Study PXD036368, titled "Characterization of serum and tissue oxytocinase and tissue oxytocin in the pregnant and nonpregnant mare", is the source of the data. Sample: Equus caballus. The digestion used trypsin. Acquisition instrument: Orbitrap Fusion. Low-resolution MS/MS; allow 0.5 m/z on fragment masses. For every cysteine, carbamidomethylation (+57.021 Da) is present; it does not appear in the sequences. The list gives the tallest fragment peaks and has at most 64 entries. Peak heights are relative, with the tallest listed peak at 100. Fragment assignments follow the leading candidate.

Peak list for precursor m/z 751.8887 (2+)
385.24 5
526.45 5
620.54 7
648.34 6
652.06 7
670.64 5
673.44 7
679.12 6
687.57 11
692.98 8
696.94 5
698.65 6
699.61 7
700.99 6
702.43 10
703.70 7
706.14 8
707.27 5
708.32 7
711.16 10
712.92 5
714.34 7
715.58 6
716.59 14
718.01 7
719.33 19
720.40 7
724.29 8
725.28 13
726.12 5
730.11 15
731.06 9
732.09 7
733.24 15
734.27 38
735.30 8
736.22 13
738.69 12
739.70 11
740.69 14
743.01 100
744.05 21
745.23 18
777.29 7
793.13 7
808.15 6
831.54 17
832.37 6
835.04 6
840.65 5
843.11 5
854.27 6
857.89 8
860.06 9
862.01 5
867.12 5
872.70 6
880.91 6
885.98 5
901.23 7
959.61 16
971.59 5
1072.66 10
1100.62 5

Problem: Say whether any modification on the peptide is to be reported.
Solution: The answer is no.

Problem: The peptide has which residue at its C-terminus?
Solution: K (lysine).

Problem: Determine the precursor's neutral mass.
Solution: It is 1501.763 Da, since (m/z − 1.00728) × 2 gives that value.

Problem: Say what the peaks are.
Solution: 385.24 -> y3-H2O, 526.45 -> b5-H2O, 687.57 -> y12²⁺, 702.43 -> y6, 743.01 -> prec-H2O²⁺, 831.54 -> y7, 832.37 -> y7 isotope, 959.61 -> y8, 971.59 -> b9, 1072.66 -> y9, 1100.62 -> b10

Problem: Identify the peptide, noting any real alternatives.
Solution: EATELKEAVEQQK, probability 99%